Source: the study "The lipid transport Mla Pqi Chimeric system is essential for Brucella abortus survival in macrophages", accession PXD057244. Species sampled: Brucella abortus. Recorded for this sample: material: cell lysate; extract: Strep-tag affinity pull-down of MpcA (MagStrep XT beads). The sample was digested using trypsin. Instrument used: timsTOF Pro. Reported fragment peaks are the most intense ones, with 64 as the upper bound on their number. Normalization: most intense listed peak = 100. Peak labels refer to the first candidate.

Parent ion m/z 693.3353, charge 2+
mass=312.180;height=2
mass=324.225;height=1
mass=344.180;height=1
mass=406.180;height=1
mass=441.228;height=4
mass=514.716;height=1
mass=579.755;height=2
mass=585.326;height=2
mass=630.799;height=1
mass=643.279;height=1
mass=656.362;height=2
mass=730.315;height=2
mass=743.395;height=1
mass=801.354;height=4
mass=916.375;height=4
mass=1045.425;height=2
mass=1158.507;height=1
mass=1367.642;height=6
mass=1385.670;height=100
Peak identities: 312.18 = y2, 441.23 = y3, 643.28 = y5, 730.32 = y6, 801.35 = y7, 916.38 = y8, 1045.43 = y9, 1158.51 = y10, 579.76 = y10++, 585.33 = b5, 656.36 = b6, 743.40 = b7, 324.23 = b3-NH3, 1385.67 = precursor
Best candidate: KVLEDASSN(+0.98)EHR (confidence 95%)
PTMs: deamidation on N9
Elemental formula: C56H92N18O23
Calculated mass: 1384.6583 Da
Intensity explained: 92%
Protein: ATP synthase epsilon chain (atpC, Q57B89)
Position in protein: 104-115
Taxon: Brucella abortus
Neutral mass: 1384.656 Da
Stretches of unproven order: K1-V2, S8-N9, H11-R12